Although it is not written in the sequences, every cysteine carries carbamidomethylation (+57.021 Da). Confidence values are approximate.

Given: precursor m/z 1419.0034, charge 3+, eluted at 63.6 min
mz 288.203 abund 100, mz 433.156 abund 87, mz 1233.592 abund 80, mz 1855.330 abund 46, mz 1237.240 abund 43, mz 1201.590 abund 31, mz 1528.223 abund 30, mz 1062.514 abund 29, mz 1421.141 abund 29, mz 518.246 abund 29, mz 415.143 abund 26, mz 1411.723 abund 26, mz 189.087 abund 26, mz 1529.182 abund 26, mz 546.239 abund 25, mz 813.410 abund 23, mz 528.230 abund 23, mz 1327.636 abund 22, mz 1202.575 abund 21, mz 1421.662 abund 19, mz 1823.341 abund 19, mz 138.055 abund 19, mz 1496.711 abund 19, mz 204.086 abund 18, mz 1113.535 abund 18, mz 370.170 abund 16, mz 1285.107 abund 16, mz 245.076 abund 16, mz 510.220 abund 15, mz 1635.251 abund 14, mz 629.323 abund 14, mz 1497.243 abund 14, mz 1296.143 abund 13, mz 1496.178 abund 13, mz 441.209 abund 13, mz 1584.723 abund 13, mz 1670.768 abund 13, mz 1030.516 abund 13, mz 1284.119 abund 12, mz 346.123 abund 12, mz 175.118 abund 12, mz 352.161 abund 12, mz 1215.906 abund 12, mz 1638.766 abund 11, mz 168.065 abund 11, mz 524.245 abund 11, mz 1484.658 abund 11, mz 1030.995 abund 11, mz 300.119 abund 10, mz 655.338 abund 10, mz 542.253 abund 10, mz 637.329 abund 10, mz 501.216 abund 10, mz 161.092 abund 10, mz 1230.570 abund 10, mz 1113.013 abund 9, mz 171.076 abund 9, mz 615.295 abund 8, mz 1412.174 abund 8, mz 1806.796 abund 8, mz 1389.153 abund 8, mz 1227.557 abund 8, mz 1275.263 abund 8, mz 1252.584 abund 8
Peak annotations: y2 288.203; b4 433.156; y23++ 1233.592; y23-CH4SO++ 1201.590; y28++ 1528.223; y19++ 1062.514; a5 518.246; b4-H2O 415.143; b2 189.087; b5 546.239; y7 813.410; b5-H2O 528.230; y25++ 1327.636; b27++ 1421.662; internal PGSQ 370.170; internal ED 245.076; y5 629.323; internal PGSQA 441.209; b15-NH3 1584.723; y19-CH4SO++ 1030.516; y24++ 1284.119; internal TED 346.123; y1 175.118; b3-H2O 300.119; internal PGSQAT 542.253; a2 161.092; b2-H2O 171.076; y11++ 615.295; y26-NH3++ 1412.174
Peptide: STEDLPGSQATLSQWSTPGSTPSRWPSPSPTAM[Oxidation]PSPEDLR
Estimated probability: 90%
Formula: C182H280N50O66S; Calculated monoisotopic mass: 4253.9811 Da; Precursor mass error: +1.7 ppm; Explained intensity: 57%; Protein's organism: Homo sapiens

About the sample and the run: The sample derives from Homo sapiens. Experimental condition: material: ejaculated spermatozoa. Enzyme used for proteolysis: trypsin. MS/MS fragmentation: HCD.